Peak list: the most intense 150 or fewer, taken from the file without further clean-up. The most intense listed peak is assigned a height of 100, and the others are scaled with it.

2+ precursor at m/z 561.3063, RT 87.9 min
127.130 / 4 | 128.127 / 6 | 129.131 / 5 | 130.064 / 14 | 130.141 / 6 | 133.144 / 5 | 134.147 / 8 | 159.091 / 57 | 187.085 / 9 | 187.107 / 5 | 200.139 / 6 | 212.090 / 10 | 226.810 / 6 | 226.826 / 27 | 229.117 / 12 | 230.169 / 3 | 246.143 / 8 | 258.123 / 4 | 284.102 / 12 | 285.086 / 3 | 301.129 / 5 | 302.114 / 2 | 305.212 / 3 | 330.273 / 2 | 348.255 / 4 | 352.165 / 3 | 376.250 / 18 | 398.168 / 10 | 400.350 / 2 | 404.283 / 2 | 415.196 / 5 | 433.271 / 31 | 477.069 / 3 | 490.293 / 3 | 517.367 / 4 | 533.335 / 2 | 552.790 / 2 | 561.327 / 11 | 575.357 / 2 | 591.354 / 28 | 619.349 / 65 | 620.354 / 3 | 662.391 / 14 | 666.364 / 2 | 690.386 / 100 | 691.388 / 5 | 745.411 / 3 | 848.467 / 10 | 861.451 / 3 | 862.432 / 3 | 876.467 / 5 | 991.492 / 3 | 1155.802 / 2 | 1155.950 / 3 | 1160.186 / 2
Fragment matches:
246.143 y2
376.250 b1
433.271 b2
619.349 b3
690.386 b4
876.467 b5
229.117 y2-17
415.196 y3-17
348.255 a1
591.354 a3
662.391 a4
848.467 a5
552.790 p-17(2+)
258.123 int(WA)
301.129 int(WN)
159.091 immonium W
305.212 tag ion
127.130 tag reporter
128.127 tag reporter
129.131 tag reporter
130.141 tag reporter
133.144 tag reporter
134.147 tag reporter
620.354 b3 isotope
691.388 b4 isotope
Candidate sequences: {"[TMTpro]-AGWAWNL": "90%"}
Modifications: a TMTpro tag on the N-terminus
Theoretical neutral mass: 1120.5990 Da
Precursor mass error: -0.9 ppm
Intensity explained: 72%
Bond coverage: 5 of 6
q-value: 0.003
Source protein: Uncharacterized protein (Bd1580, Q6MMP6)
Protein positions: 297-303
Precursor neutral mass: 1120.598 Da

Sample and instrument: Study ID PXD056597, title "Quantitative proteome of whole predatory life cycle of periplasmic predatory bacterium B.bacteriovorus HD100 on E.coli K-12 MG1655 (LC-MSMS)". Sample organism: Bdellovibrio bacteriovorus HD100. Recorded for this sample: strain: HD100 and K-12 MG1655; material: cell pellet; genotype: wild type; medium: Ca/HEPES buffer. The digesting enzyme was trypsin. Analysis was carried out on Orbitrap Fusion Lumos.